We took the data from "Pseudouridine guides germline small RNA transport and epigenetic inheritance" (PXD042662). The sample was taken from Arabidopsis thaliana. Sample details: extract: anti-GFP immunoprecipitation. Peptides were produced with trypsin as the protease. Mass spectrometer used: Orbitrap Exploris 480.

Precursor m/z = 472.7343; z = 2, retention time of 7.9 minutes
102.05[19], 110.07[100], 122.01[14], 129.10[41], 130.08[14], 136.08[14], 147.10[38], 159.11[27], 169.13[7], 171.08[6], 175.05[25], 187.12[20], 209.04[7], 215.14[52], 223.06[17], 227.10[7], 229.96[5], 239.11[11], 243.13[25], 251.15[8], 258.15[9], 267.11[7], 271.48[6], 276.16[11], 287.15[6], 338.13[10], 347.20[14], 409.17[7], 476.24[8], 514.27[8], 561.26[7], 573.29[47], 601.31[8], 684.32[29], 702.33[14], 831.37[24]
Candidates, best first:
1) LEEPEAEK	almost certain
Modifications: none; Formula: C40H65N9O17; Calculated mass: 943.4498 Da; Precursor mass error: +4.4 ppm; Bonds covered: 6 of 7; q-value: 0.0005; Observed mass: 943.454 Da
Annotation: {"imm E": 102.05, "y1-H2O": 129.10, "a2": 215.14, "b2": 243.13, "y2-H2O": 258.15, "y2": 276.16, "y5^2": 287.15, "y3": 347.20, "y4": 476.24, "y5": 573.29, "y6-H2O": 684.32, "y6": 702.33, "y7": 831.37}